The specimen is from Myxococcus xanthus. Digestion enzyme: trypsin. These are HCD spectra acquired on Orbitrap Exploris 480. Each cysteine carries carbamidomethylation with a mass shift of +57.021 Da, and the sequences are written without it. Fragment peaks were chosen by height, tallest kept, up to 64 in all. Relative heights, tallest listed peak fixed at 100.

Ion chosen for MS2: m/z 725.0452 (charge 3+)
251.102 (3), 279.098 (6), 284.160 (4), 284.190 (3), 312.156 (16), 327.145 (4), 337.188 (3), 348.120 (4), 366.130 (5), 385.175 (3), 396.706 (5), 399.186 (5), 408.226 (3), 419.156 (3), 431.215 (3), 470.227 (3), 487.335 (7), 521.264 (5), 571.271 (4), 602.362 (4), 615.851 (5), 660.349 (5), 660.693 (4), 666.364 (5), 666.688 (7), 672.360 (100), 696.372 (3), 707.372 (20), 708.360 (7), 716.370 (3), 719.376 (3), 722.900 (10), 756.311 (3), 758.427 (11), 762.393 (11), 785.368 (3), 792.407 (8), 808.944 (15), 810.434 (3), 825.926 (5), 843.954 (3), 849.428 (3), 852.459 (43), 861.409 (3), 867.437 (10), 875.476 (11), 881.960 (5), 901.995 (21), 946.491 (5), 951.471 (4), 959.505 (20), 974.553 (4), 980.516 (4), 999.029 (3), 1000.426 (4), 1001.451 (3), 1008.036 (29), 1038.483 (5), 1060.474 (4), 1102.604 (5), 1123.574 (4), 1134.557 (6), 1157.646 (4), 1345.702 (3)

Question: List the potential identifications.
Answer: SAPDVSTAVDKQVLCDALRK [0.99]

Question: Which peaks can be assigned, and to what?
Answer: {"internal-PDV": 312.156, "internal-PDVS": 399.186, "b5": 470.227, "y4": 487.335, "internal-PDVSTA": 571.271, "y5": 602.362, "y10(2+)": 615.851, "y18(3+)": 672.360, "parent-NH3(3+)": 719.376, "y12(2+)": 722.900, "y13(2+)": 758.427, "y6": 762.393, "y14(2+)": 808.944, "y15-NH3(2+)": 843.954, "y15(2+)": 852.459, "y7": 875.476, "y16(2+)": 901.995, "y17(2+)": 959.505, "y8": 974.553, "y18-H2O(2+)": 999.029, "y18(2+)": 1008.036, "y9": 1102.604}